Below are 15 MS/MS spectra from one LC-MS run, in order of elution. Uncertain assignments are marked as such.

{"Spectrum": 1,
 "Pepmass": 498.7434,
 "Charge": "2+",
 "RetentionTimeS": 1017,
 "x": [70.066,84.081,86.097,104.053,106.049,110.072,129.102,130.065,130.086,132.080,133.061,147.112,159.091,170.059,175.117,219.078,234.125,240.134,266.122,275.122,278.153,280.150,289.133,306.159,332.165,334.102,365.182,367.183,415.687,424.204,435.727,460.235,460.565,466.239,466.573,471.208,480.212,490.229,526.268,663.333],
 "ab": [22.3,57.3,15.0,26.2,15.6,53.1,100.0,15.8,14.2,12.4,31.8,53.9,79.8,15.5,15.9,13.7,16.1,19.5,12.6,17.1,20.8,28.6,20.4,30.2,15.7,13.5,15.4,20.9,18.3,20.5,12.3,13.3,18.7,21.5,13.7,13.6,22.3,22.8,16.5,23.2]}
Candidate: WFHHQKN
P(correct): 0.85
Lower-ranked matches: anything else, 0.15
Mods: none
Formula: C47H61N15O10
Calculated mass: 995.4726 Da
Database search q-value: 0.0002
Matched peaks:
84.081,Imm-K-NH3
110.072,Imm-H
133.061,y1
159.091,Imm-W
306.159,a2
332.165,y5²⁺
424.204,b6-NH3²⁺
471.208,b3
490.229,prec-NH3²⁺
526.268,y4
663.333,y5

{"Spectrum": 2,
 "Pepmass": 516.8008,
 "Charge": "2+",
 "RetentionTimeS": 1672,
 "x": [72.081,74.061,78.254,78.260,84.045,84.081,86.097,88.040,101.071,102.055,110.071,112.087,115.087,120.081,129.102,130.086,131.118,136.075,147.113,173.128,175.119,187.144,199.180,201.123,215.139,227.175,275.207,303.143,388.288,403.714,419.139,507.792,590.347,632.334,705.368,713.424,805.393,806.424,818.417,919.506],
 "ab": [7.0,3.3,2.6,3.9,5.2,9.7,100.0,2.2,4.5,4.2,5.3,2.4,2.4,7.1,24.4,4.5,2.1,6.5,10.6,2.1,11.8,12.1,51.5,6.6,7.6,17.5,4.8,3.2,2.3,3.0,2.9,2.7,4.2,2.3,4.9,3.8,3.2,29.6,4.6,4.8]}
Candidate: LLTDSDLKK
P(correct): 0.99
Mods: none
Formula: C45H81N11O16
Calculated mass: 1031.5863 Da
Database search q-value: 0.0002
Matched peaks:
74.061,Imm-T
84.081,Imm-K-NH3
86.097,Imm-L/I
88.040,Imm-D
129.102,y1-H2O
130.086,y1-NH3
147.113,y1
187.144,int. LT-CO
199.180,a2
215.139,int. LT
227.175,b2
275.207,y2
388.288,y3
403.714,y7²⁺
419.139,int. TDSD
507.792,prec-H2O²⁺
590.347,y5
705.368,y6
806.424,y7
919.506,y8

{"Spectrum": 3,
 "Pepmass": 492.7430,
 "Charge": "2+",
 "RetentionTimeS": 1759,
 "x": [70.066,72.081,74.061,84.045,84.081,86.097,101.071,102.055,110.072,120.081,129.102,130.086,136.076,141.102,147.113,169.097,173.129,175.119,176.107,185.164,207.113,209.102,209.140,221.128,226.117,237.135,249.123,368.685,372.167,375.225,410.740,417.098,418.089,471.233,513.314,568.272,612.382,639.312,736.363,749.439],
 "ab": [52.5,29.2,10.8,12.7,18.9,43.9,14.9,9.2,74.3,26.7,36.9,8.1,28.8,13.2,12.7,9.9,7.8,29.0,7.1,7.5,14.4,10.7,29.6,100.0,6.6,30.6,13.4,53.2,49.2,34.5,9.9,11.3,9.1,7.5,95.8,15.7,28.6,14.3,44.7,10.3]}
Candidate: TFPASGGGYK
P(correct): 0.90
Mods: none
Formula: C45H65N11O14
Calculated mass: 983.4712 Da
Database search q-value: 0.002
Matched peaks:
70.066,Imm-P
74.061,a1
84.081,Imm-K-NH3
120.081,Imm-F
129.102,y1-H2O
130.086,y1-NH3
136.076,Imm-Y
147.113,y1
221.128,a2
249.123,b2
368.685,y8²⁺
568.272,y6
639.312,y7
736.363,y8

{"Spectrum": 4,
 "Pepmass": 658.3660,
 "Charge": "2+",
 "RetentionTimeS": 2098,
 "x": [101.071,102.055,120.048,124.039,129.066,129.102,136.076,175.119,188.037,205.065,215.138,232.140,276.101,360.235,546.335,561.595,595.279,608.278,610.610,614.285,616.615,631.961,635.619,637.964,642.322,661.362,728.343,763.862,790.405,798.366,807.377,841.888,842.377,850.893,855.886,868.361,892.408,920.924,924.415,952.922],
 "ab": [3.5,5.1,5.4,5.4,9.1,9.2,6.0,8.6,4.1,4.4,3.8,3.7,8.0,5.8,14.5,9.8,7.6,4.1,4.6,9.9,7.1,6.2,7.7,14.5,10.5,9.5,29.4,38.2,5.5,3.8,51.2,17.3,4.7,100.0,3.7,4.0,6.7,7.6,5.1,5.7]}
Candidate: TLLVNNNRICR
P(correct): 0.90
Mods: none
Formula: C54H98N20O16S
Calculated mass: 1314.7190 Da
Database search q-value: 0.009
Matched peaks:
175.119,y1
215.138,b2
661.362,y5

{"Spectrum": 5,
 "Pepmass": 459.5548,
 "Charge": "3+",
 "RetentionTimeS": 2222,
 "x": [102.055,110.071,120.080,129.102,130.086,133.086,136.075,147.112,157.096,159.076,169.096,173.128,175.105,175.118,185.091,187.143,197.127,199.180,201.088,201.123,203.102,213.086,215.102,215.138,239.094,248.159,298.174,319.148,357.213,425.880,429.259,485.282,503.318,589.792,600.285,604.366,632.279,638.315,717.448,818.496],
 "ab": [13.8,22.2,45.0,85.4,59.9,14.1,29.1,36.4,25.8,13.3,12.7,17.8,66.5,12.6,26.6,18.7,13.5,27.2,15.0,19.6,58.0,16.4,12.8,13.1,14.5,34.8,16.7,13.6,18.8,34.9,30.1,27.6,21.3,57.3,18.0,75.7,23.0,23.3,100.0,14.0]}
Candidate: ISSYDDRFM(ox)VK
P(correct): 0.90
Mods: oxidation on M9
Formula: C60H93N15O20S
Calculated mass: 1375.6442 Da
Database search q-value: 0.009
Matched peaks:
120.080,Imm-F
129.102,y1-H2O
130.086,y1-NH3
136.075,Imm-Y
147.112,y1
173.128,a2
201.123,b2
600.285,y10-CH4SO²⁺
632.279,y10²⁺

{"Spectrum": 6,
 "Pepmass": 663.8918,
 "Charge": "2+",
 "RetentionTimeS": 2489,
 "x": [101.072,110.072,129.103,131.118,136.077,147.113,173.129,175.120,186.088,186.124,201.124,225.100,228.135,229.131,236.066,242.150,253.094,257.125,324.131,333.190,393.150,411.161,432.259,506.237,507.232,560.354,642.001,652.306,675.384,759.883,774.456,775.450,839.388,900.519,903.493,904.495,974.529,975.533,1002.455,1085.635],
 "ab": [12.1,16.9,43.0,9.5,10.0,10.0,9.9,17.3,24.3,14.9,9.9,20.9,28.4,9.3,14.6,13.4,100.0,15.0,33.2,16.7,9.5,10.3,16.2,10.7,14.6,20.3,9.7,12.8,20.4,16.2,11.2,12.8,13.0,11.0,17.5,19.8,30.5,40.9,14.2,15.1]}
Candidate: IQGKDLLTPVSR
P(correct): 0.90
Mods: none
Formula: C58H103N17O18
Calculated mass: 1325.7667 Da
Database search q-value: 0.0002
Matched peaks:
101.072,Imm-Q
175.120,y1
242.150,b2
900.519,y8
1085.635,y10
Likely also present: DHASIQM(ox)NVAEVDKVTGR (3+), giving b2 253.094, b3 324.131, y3 333.190, b4 411.161, y4 432.259, y5 560.354, b6 652.306, y8 903.493, y9 974.529

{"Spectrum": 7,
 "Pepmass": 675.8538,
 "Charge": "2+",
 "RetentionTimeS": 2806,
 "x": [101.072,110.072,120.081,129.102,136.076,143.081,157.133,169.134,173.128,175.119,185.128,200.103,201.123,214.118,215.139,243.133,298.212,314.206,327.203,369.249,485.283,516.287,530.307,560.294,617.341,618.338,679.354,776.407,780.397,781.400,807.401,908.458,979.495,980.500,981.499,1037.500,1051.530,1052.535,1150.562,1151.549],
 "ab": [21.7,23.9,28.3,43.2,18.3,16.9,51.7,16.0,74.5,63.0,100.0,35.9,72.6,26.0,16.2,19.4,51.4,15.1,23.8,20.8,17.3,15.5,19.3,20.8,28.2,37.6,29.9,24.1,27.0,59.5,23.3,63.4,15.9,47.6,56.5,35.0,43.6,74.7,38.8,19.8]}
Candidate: SLLETQYQNVR
P(correct): 0.99
Mods: none
Formula: C58H95N17O20
Calculated mass: 1349.6939 Da
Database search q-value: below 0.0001
Matched peaks:
101.072,Imm-Q
136.076,Imm-Y
173.128,a2
175.119,y1
201.123,b2
314.206,b3
516.287,y4
679.354,y5
807.401,y6
908.458,y7
1037.500,y8
Likely also present: ALIAAQYSGAQVR (2+), giving b2 185.128, b3 298.212, b4 369.249, y5 530.307, y7 780.397, y9 979.495

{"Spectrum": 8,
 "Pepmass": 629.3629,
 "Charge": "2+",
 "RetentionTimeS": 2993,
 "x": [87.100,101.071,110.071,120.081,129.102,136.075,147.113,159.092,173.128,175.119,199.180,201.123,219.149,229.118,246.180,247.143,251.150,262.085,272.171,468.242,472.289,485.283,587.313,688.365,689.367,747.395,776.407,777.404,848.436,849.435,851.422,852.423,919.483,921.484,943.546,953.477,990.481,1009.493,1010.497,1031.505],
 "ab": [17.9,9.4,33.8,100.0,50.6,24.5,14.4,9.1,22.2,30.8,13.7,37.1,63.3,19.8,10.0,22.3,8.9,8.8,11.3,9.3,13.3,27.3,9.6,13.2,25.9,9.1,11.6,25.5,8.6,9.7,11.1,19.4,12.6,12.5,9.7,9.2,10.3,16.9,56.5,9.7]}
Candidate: KWEGDAVLIVK
P(correct): 0.90
Mods: none
Formula: C59H96N14O16
Calculated mass: 1256.7129 Da
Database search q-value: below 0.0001
Matched peaks:
129.102,y1-H2O
147.113,y1
159.092,Imm-W
246.180,y2
943.546,y9

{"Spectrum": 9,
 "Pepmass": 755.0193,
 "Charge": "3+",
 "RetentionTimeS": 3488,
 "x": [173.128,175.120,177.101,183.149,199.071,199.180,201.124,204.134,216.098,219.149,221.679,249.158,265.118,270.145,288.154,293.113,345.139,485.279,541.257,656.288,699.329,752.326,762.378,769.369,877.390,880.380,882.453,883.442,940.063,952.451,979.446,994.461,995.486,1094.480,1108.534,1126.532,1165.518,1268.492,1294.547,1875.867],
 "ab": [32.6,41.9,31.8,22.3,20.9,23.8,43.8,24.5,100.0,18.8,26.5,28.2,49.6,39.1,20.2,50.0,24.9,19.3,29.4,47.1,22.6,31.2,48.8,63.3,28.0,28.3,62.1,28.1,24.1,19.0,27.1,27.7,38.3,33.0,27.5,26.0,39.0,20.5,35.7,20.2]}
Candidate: YEEAEKDCTQAILLDGSYSK
P(correct): 0.90
Mods: none
Formula: C97H151N23O37S
Calculated mass: 2262.0362 Da
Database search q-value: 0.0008
Matched peaks:
265.118,a2
293.113,b2
541.257,y5
656.288,y6
769.369,y7
882.453,y8
1268.492,b11

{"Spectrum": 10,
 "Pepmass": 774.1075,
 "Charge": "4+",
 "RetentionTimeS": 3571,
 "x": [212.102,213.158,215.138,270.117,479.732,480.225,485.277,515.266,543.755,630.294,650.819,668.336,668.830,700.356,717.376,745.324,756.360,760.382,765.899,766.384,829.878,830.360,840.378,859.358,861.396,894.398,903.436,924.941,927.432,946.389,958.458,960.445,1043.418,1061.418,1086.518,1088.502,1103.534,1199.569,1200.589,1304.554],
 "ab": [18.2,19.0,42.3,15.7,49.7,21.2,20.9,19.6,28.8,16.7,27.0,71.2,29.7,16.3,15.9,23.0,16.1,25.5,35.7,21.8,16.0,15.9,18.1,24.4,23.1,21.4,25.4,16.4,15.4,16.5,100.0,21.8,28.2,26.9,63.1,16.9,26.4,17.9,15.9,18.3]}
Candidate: MRVQDDGGSDQNYDIVTIGAPAAHCQGFK
P(correct): 0.90
Mods: none
Formula: C130H201N39O45S2
Calculated mass: 3092.4080 Da
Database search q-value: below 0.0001
Matched peaks:
213.158,int. IV
215.138,int. TI
479.732,y9²⁺
515.266,b4
543.755,y11²⁺
630.294,b5
650.819,y13²⁺
700.356,y14²⁺
745.324,b6
859.358,b8
861.396,y8
946.389,b9
958.458,y9
1043.418,b10-H2O
1061.418,b10
1086.518,y11
1199.569,y12

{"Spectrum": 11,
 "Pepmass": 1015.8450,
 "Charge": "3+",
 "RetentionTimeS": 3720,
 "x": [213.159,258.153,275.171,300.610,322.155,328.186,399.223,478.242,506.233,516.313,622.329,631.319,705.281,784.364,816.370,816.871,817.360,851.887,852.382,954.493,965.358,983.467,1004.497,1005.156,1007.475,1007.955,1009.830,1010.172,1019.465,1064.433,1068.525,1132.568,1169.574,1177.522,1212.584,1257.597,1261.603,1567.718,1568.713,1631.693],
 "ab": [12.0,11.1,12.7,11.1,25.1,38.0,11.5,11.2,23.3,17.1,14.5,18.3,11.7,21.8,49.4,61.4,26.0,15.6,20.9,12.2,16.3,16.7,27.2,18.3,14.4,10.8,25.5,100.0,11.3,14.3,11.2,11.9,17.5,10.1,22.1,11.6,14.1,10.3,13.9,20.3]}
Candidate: QGSLHVGDEILEINGTNVTNHSVDQLQK
P(correct): 0.60
Lower-ranked matches: anything else, 0.40
Matched peaks:
275.171,y2
506.233,b5-NH3
516.313,y4
622.329,b6
631.319,b12-NH3²⁺
954.493,y8
1009.830,prec-H2O³⁺
1010.172,prec-NH3³⁺
1019.465,b10-NH3
1068.525,y9
1132.568,b11-NH3
1169.574,y10
1212.584,y22²⁺
1261.603,b12-NH3

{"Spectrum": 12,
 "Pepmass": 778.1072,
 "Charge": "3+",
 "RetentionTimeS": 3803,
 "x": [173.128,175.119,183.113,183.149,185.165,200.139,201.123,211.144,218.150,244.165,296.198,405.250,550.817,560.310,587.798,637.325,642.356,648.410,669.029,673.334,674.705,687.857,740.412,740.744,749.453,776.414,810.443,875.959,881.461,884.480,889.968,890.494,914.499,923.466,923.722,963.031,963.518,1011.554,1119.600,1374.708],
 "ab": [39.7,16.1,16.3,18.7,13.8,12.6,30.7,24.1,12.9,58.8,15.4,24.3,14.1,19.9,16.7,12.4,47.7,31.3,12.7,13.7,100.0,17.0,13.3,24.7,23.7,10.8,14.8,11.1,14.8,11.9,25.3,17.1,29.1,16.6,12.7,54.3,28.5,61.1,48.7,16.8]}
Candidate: IPLNKFPGFAKPGTEQYLLAK
P(correct): 0.60
Lower-ranked matches: anything else, 0.40
Matched peaks:
183.149,a2
200.139,y2-H2O
201.123,y2-NH3
211.144,b2
218.150,y2
560.310,y10²⁺
740.412,y20³⁺
740.744,y20³⁺ 13C
810.443,y15²⁺
1119.600,y10

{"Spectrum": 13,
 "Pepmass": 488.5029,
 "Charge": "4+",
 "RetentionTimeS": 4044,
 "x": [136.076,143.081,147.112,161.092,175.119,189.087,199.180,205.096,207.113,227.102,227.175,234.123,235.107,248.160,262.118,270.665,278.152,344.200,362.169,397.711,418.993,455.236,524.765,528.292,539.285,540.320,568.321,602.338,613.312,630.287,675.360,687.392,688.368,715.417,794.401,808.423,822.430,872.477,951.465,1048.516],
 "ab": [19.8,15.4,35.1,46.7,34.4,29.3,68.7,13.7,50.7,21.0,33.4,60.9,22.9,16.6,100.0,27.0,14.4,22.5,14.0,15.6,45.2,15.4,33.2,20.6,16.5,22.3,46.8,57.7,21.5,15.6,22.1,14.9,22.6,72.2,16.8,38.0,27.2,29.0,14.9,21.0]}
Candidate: TSFPGRGSIPEFFHIMK
P(correct): 0.99
Mods: none
Formula: C91H135N23O23S
Calculated mass: 1949.9822 Da
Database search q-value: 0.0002
Matched peaks:
147.112,y1
161.092,a2
189.087,b2
278.152,y2
455.236,int. PGRGS
524.765,y8²⁺
528.292,y4
539.285,y14³⁺
568.321,int. PGRGSI
675.360,y5
808.423,y14²⁺
822.430,y6
951.465,y7
1048.516,y8

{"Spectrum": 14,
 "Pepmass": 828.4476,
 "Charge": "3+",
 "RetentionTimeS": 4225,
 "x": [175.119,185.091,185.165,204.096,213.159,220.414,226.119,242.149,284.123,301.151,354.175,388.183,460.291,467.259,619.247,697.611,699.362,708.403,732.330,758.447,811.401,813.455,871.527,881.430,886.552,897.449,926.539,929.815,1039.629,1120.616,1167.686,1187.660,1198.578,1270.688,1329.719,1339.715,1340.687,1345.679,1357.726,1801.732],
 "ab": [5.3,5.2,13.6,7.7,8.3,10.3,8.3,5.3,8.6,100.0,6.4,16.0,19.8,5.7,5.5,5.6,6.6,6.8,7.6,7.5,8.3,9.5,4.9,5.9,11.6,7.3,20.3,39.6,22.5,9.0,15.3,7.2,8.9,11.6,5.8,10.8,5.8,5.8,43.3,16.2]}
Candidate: LRGKEDPWNSITSGALTGAVLAAR
P(correct): 0.60
Lower-ranked matches: anything else, 0.40
Matched peaks:
175.119,y1
699.362,b12²⁺
758.447,y8
871.527,y9
1187.660,y13

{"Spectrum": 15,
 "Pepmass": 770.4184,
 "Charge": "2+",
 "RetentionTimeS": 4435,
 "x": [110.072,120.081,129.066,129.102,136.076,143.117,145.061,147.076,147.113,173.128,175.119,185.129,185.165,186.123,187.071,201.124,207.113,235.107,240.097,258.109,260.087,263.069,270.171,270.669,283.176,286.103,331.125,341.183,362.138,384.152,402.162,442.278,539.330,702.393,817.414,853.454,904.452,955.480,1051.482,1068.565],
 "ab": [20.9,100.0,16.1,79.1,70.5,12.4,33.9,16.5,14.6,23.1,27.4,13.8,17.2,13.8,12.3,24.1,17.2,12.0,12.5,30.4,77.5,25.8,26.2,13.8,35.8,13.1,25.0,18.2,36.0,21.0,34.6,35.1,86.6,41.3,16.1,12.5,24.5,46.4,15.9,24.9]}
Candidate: SLSALIGQCIHIER
P(correct): 0.90
Mods: none
Formula: C66H114N20O20S
Calculated mass: 1538.8239 Da
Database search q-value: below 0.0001
Matched peaks:
110.072,Imm-H
173.128,a2
175.119,y1
201.124,b2
341.183,b4-H2O
955.480,y8
1068.565,y9

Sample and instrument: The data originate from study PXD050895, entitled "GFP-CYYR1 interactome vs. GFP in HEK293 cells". Origin (species): Homo sapiens. Experimental condition: strain: HEK293; material: cell lysate; extract: GFP-Trap affinity pull-down. Proteolysis was carried out with trypsin. Fragment spectra were generated by HCD and measured on Q Exactive HF-X.